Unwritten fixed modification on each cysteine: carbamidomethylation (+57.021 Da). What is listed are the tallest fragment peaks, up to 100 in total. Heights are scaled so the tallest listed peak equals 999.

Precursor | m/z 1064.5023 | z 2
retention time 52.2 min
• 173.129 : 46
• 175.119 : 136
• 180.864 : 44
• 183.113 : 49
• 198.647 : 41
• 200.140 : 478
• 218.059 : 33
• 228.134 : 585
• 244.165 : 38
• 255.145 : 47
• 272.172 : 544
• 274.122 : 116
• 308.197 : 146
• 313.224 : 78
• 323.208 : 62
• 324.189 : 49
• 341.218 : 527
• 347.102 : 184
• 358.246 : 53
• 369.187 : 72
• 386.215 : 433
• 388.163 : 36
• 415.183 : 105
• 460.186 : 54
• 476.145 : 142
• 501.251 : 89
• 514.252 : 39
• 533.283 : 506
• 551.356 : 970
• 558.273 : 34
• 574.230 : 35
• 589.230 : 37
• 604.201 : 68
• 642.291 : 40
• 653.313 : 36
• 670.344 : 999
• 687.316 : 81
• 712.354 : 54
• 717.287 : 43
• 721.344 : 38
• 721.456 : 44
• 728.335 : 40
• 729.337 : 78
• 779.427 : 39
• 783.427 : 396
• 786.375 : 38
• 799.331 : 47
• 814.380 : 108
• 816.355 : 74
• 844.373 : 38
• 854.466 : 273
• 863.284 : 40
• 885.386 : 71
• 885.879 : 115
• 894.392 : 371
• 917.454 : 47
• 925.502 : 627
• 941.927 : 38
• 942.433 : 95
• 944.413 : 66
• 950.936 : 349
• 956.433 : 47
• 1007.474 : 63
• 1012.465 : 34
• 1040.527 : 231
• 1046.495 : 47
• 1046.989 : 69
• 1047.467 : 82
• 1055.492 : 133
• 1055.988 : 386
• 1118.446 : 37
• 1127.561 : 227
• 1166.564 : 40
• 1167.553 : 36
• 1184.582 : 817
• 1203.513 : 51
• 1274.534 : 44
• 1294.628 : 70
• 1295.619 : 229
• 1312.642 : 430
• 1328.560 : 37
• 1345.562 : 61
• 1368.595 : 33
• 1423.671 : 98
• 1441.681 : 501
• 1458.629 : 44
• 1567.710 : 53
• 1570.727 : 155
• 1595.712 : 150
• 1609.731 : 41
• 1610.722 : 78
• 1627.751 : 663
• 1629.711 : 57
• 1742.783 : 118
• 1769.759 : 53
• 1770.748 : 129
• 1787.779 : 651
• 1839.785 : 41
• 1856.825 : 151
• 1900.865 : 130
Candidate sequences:
#1 NLLCGEEQGSDAALHFNPR | 99%
PTMs: only the fixed ones; Elemental formula: C89H138N28O31S; Observed mass: 2126.990 Da; Order taken from the database: none
Explained peaks:
- 175.119: y1
- 200.140: a2
- 218.059: int CG
- 228.134: b2
- 255.145: y2-NH3
- 272.172: y2
- 274.122: int LC
- 313.224: a3
- 323.208: b3-H2O
- 324.189: b3-NH3
- 341.218: b3
- 347.102: int CGE
- 369.187: y3-NH3
- 386.215: y3
- 460.186: int LCGE
- 476.145: int CGEE
- 501.251: b4
- 533.283: y4
- 558.273: b5
- 653.313: y5-NH3
- 670.344: y5
- 687.316: b6
- 721.344: y13^2+
- 783.427: y6
- 799.331: b7-NH3
- 814.380: y15^2+
- 816.355: b7
- 854.466: y7
- 885.386: y16-H2O^2+
- 885.879: y16-NH3^2+
- 894.392: y16^2+
- 925.502: y8
- 941.927: y17-H2O^2+
- 944.413: b8
- 950.936: y17^2+
- 1007.474: y18^2+
- 1040.527: y9
- 1055.492: prec-H2O^2+
- 1055.988: prec-NH3^2+
- 1127.561: y10
- 1166.564: y11-H2O
- 1167.553: y11-NH3
- 1184.582: y11
- 1274.534: b12
- 1294.628: y12-H2O
- 1295.619: y12-NH3
- 1312.642: y12
- 1345.562: b13
- 1423.671: y13-H2O
- 1441.681: y13
- 1567.710: a15
- 1570.727: y14
- 1595.712: b15
- 1609.731: y15-H2O
- 1610.722: y15-NH3
- 1627.751: y15
- 1742.783: b16
- 1769.759: y16-H2O
- 1770.748: y16-NH3
- 1787.779: y16
- 1839.785: b17-NH3
- 1856.825: b17
- 1900.865: y17

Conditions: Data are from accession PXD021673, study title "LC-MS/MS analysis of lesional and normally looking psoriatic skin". Sample species: Homo sapiens. Punch biopsies homogenised in liquid nitrogen, SDC lysis with TCEP/chloroacetamide, trypsin digestion, SDB-RPS StageTip cleanup; nano-LC on C18 column (55 min gradient), Q Exactive Plus DDA with HCD, label-free MaxQuant quantification. Digest: trypsin. Fragmentation technique: HCD.